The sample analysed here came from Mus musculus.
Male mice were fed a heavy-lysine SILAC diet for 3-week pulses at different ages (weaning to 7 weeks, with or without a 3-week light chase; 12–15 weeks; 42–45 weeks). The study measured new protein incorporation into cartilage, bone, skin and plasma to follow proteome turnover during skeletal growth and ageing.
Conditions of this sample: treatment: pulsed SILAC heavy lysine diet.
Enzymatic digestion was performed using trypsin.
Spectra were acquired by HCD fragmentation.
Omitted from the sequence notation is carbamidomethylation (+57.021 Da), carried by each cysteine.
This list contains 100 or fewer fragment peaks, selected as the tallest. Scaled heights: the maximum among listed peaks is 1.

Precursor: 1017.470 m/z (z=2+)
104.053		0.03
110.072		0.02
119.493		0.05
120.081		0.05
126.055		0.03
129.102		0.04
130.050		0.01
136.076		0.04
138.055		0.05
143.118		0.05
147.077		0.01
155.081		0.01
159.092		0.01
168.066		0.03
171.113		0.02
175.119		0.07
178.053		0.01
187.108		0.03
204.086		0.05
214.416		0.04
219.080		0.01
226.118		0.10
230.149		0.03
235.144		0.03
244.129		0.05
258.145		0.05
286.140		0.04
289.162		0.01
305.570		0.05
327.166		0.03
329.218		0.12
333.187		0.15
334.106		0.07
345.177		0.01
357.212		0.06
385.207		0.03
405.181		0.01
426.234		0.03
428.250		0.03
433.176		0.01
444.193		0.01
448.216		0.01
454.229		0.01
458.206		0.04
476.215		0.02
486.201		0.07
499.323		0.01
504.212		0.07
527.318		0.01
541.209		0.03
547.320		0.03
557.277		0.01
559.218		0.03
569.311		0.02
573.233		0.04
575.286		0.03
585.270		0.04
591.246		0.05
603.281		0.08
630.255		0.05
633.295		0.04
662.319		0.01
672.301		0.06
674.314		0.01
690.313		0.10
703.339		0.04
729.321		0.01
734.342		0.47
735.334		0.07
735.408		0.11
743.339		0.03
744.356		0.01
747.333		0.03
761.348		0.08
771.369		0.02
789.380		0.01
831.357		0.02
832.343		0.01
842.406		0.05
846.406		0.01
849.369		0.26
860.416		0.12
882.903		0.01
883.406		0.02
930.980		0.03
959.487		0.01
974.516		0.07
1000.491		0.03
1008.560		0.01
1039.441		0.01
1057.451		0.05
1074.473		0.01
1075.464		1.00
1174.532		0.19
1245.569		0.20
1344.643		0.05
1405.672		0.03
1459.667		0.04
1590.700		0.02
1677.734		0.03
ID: VSGISMDVAVPEN[+0.9840]TGQDSAR 0.90
Chemical formula: C82H136N24O34S; Matched intensity: 66%; Organism: Mus musculus; Neutral mass: 2032.925 Da; Residues the ladder does not order: V1-S2, P11-E12, G15-Q16, S18-A19
Interpreted peaks: imm. M at 104.053, int GI-CO at 143.118, int GI at 171.113, y1 at 175.119, b2 at 187.108, int SM at 219.080, b3-H2O at 226.118, b3 at 244.129, int SGI at 258.145, int DVA at 286.140, a4 at 329.218, y3 at 333.187, int SMD at 334.106, int SGIS at 345.177, b4 at 357.212, int DVAV at 385.207, b5-H2O at 426.234, int SMDV at 433.176, y4 at 448.216, b6-H2O at 557.277, b6 at 575.286, y6 at 633.295, a7 at 662.319, b7-H2O at 672.301, b7 at 690.313, y7 at 734.342, b8-H2O at 771.369, b8 at 789.380, y8-H2O at 831.357, y8-NH3 at 832.343, b9-H2O at 842.406, y8 at 849.369, b9 at 860.416, b10 at 959.487, y10-H2O at 1057.451, y10 at 1075.464, y11 at 1174.532, y12 at 1245.569, y13 at 1344.643, y14 at 1459.667, y15 at 1590.700, y16 at 1677.734